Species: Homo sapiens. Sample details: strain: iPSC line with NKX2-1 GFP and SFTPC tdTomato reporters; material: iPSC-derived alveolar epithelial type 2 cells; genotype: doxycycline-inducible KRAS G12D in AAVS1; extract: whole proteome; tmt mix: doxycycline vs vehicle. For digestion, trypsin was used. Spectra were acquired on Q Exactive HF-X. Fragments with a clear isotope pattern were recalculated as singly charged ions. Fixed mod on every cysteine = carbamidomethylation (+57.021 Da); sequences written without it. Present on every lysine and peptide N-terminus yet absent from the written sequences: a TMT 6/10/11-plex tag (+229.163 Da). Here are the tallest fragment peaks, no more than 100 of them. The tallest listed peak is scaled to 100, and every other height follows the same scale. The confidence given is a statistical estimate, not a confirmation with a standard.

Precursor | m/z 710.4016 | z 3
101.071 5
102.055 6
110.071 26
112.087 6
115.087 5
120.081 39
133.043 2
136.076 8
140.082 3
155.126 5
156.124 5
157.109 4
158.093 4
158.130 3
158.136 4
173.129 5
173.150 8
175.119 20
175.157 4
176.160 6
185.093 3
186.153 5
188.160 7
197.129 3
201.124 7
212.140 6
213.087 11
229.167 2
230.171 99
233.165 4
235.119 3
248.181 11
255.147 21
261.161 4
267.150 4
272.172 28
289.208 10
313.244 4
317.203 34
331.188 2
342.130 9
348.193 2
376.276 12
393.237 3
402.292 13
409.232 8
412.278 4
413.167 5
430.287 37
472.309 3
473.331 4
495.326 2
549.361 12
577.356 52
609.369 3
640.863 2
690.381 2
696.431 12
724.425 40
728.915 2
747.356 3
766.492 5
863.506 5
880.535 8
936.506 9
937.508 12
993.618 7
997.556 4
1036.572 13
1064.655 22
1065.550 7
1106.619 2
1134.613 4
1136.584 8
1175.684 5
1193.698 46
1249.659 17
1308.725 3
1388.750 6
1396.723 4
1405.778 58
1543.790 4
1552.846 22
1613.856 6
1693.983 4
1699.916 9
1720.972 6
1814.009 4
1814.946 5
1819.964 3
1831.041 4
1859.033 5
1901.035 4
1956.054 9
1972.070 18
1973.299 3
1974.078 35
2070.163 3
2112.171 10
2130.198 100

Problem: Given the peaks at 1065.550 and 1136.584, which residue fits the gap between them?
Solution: The gap amounts to 71.034; the matching residue is alanine (A) at residue mass 71.037.

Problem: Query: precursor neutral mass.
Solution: That works out to 2128.183 Da: (m/z − 1.00728) × 3.

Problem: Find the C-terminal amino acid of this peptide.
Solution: R, arginine.

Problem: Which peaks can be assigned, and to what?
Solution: 175.119: y1 +R, 272.172: y2 +P, 409.232: y3 +H, 766.492: y4 +K, 880.535: y5 +N, 993.618: y6 +I, 1064.655: y7 +A, 1193.698: y8 +E, 1308.725: y9 +D, 1405.778: y10 +P, 1552.846: y11 +F, 1699.916: y12 +F, 317.203: b1 +S, 430.287: b2 +L, 577.356: b3 +F, 724.425: b4 +F, 936.506: b6 +PD, 1065.550: b7 +E, 1136.584: b8 +A, 1249.659: b9 +I, 1720.972: b11 +NK, 157.109: y1-H2O, 158.093: y1-NH3, 255.147: y2-NH3, 863.506: y5-NH3, 1175.684: y8-H2O, 1388.750: y10-NH3, 412.278: b2-H2O, 289.208: a1, 402.292: a2, 549.361: a3, 696.431: a4, 185.093: PD-CO internal, 213.087: PD internal, 233.165: LF-CO internal, 235.119: HP internal, 261.161: LF internal, 342.130: PDE internal, 413.167: PDEA internal, 472.309: NK internal, 495.326: KH internal, 609.369: NKH internal, 102.055: imm(E), 110.071: imm(H), 112.087: imm(R-NH3), 120.081: imm(F), 230.171: tag ion

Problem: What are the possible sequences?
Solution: SLFFPDEAINKHPR (confidence 99%)

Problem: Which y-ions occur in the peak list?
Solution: y1, y2, y3, y4, y5, y6, y7, y8, y9, y10, y11 and y12.

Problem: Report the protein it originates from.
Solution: Glutamate--cysteine ligase catalytic subunit (GCLC, P48506), residues 172 to 185.

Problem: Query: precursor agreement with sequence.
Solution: That is an error of -0.3 ppm, since the calculated m/z is 710.4018.

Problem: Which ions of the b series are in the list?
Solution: b1, b2, b3, b4, b6, b7, b8, b9 and b11.